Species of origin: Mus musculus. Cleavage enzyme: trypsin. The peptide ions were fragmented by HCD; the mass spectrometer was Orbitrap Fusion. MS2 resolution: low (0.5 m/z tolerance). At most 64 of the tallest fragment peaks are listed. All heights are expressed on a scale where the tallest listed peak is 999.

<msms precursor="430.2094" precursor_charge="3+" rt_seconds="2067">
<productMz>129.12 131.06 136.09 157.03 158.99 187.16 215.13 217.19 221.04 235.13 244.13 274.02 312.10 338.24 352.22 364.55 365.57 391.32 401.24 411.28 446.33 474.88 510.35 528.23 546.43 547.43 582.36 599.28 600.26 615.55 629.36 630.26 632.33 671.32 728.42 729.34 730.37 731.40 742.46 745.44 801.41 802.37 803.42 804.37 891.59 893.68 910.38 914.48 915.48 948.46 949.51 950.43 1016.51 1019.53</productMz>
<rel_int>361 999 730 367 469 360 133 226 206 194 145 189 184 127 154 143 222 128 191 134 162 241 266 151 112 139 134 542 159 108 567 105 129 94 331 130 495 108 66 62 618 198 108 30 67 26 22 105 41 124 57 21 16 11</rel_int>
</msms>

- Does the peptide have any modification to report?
  No, none.

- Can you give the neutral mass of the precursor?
  1287.606 Da, i.e. (m/z − 1.00728) × 3.

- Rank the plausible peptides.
  #1 SADTLAMGMHVR | 0.99

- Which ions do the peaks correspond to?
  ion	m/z
a(2)	131.06
y(7)	801.41
y(5)	599.28
y(6)	730.37
b(2)	158.99
y(1)-H2O	157.03
y(6)++ or b(8)-H2O++	365.57
y(7) isotope	802.37
y(7)++ or y(11)+++	401.24
b(3) or y(2)	274.02
y(5) isotope	600.26
y(3)	411.28
y(6) isotope	731.40
y(8)	914.48
y(8) isotope	915.48

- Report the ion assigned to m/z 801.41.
  The ion y(7) accounts for m/z 801.41: the last 7 residues (AMGMHVR), charge 1+.

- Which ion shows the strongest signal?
  The ion a(2) accounts for m/z 131.06: the first 2 residues (SA), charge 1+, minus CO.

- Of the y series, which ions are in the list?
  y3, y5, y6, y7 and y8.

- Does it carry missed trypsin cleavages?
  There are none.